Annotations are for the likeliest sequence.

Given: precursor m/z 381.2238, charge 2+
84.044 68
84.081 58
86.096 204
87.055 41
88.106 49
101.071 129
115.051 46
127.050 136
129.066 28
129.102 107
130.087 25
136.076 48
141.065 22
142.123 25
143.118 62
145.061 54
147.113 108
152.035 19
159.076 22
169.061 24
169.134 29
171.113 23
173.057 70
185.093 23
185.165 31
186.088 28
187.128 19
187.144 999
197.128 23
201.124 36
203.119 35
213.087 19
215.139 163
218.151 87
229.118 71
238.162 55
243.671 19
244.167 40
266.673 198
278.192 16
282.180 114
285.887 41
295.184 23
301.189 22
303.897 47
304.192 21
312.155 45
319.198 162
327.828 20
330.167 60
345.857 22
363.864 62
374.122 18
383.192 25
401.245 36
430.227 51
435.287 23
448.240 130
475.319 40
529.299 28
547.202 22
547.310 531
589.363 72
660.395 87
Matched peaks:
84.044 Imm-E-H2O
84.081 Imm-K-NH3
86.096 Imm-L/I
129.102 y1-H2O
130.087 y1-NH3
147.113 y1
187.144 a2
197.128 b2-H2O
201.124 y2-NH3
215.139 b2
218.151 y2
229.118 internal VE
301.189 y3-H2O
312.155 internal VET-H2O
319.198 y3
330.167 internal VET
430.227 y4-H2O
448.240 y4
529.299 y5-H2O
547.310 y5
660.395 y6
Shortlist:
#1 TLVETAK 99%
Calculated mass: 760.4331 Da
Explained intensity: 62%
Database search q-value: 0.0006
Protein match: PRELI domain-containing protein 1, mitochondrial (PRELID1, Q9Y255)
Location: 177-183
Measured neutral mass: 760.433 Da

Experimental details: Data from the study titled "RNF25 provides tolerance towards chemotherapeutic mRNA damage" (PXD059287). This sample is of Homo sapiens origin. Experimental condition: strain: HAP1; material: cells; dose: 5 µM; time: 4 hours; extract: diGly (ubiquitin remnant) peptide enrichment. Digestion: trypsin. The mass spectrometer used was Q Exactive Plus, with HCD as the fragmentation method.